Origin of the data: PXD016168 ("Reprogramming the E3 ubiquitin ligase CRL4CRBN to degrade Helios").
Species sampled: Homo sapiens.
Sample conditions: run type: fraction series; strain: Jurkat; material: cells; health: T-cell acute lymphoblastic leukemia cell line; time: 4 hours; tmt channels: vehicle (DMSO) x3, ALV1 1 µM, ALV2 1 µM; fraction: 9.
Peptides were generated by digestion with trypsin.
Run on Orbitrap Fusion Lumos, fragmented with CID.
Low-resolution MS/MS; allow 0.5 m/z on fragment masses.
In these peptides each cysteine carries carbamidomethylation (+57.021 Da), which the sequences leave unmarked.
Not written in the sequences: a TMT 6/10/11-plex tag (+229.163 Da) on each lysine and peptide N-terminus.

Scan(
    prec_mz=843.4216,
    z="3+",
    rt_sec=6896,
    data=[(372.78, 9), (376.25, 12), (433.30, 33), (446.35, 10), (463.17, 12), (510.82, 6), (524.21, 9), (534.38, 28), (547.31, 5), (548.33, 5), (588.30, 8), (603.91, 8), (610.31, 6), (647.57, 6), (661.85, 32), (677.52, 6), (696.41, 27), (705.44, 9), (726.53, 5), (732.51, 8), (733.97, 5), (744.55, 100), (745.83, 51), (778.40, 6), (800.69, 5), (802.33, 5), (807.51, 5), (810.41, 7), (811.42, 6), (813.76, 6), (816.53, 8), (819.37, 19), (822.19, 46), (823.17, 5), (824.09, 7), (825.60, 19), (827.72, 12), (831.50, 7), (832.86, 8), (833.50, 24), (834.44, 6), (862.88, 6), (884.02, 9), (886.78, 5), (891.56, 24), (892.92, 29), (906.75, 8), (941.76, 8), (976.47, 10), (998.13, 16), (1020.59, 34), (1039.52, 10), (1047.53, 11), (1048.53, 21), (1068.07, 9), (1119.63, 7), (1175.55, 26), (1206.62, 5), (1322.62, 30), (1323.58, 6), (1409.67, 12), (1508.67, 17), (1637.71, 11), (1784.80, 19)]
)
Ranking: {"EGMGQDEAQFSVEM(ox)PLTGK": 0.99}
Modifications: oxidation on M14; Monoisotopic mass: 2527.2340 Da; Precursor error: +3.5 ppm; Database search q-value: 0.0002; From protein: Splicing factor Cactin (CACTIN, Q8WUQ7); Protein positions: 612-630; Organism: Homo sapiens; Neutral mass: 2527.243 Da; Residues the ladder does not order: E1-M3, G4-E7
Matched peaks:
744.55,y5
745.83,b12-H2O++
1020.59,y7
433.30,y2
661.85,b10++
1322.62,b10
892.92,b14++
534.38,y3
696.41,b11-H2O++
1175.55,b9
891.56,y6
1784.80,b14
819.37,b13++ or a6
1508.67,b12
998.13,b16++
1409.67,b11
376.25,y1
1047.53,b8
1637.71,b13
976.47,b7
446.35,y6++
1039.52,b17-H2O++
372.78,y5++
1068.07,b18-H2O++
705.44,b11++
884.02,b14-H2O++
588.30,b9++
732.51,b5 or y11-H2O++
603.91,y9++
1119.63,y8
810.41,b13-H2O++
677.52,y10++
1323.58,b10 M+1
510.82,y7++
647.57,y4
547.31,b3
726.53,y5-H2O
1206.62,y9